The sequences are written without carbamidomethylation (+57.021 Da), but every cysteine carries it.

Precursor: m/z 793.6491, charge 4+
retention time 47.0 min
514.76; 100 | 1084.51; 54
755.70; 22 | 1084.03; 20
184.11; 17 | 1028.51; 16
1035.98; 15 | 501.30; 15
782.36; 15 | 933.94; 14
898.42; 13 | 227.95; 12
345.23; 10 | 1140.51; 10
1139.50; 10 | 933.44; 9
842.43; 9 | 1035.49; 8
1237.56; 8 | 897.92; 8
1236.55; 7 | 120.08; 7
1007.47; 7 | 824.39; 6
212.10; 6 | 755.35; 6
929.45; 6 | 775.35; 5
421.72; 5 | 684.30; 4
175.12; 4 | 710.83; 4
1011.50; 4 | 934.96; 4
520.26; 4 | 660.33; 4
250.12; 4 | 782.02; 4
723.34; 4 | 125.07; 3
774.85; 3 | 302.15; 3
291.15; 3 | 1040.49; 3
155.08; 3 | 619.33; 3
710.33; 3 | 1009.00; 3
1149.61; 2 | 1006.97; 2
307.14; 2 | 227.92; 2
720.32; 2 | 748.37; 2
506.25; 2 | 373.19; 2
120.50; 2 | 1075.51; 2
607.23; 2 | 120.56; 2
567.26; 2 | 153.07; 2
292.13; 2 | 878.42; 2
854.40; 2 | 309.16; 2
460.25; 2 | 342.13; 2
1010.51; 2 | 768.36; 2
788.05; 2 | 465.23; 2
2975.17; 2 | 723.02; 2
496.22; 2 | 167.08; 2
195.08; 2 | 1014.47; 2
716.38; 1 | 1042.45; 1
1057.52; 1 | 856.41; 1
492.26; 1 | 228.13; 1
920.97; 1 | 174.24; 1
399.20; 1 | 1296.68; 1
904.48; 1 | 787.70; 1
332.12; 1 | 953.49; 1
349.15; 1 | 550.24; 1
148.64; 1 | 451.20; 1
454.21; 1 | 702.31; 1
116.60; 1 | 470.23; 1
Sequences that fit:
1. ASDEGFLPVHKVTEMGGLFVQSPEDPGLSK (confidence 90%)
Modifications: none | Theoretical neutral mass: 3170.5594 Da | Cleavages seen: 9 of 29 | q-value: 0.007 | Protein: Bifunctional epoxide hydrolase 2 (EPHX2, A0A0P6JG44) | Residues whose order the peaks leave open: A1-F6, P8-G17, F19-V20, E24-D25, P26-K30
Assignments:
- 120.08: imm. F
- 373.19: y7++
- 421.72: y8++
- 465.23: y9++
- 501.30: y5
- 520.26: y10-H2O++
- 607.23: b6
- 702.31: b7-H2O
- 720.32: b7
- 748.37: b21+++
- 842.43: y8
- 878.42: b17++
- 898.42: b9-H2O
- 929.45: y9
- 934.96: b18++
- 1035.49: b10-H2O
- 1040.49: y10-NH3
- 1057.52: y10

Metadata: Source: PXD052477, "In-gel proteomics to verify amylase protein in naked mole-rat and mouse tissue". Species listed for the study: Mus musculus and Heterocephalus glaber. Sample conditions: extract: in-gel tryptic digest. For digestion, trypsin was used. The instrument in this experiment was Orbitrap Exploris 480; ions were fragmented by HCD.